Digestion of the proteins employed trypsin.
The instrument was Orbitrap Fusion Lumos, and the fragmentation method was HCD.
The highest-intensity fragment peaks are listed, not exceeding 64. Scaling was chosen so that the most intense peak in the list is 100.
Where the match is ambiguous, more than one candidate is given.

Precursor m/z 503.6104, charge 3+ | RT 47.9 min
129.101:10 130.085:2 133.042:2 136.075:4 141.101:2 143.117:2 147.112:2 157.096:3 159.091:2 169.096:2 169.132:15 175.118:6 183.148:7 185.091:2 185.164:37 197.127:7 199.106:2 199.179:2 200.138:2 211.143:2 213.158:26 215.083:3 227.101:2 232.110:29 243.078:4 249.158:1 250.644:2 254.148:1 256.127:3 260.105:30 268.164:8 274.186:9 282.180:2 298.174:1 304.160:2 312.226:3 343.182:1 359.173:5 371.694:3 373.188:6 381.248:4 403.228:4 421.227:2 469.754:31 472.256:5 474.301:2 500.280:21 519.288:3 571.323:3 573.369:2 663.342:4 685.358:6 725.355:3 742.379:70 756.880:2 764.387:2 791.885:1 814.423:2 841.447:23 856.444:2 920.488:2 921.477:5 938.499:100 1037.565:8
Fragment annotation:
  175.118 y1
  304.160 y2
  403.228 y3
  685.358 y6
  343.182 y6++
  742.379 y7
  371.694 y7++
  841.447 y8
  421.227 y8++
  938.499 y9
  469.754 y9++
  1037.565 y10
  519.288 y10++
  213.158 b2
  312.226 b3
  472.256 b4
  571.323 b5
  725.355 y7-NH3
  920.488 y9-H2O
  921.477 y9-NH3
  185.164 a2
  129.101 internal VG-CO
  157.096 internal VG
  169.132 internal VP-CO
  197.127 internal VP
  232.110 internal VC[Carbamidomethyl]-CO
  254.148 internal PVG
  260.105 internal VC[Carbamidomethyl]
  359.173 internal VC[Carbamidomethyl]V
  373.188 internal LVC[Carbamidomethyl]
  133.042 Imm-C(cam)
Best match: VLVC[Carbamidomethyl]VPVGAT[Dehydrated]QVER (confidence 0.85)
Elemental formula: C66H113N19O19S | Calculated mass: 1507.8181 Da | Explained intensity: 80% | Residues whose order the peaks leave open: V1-L2, A9-Q11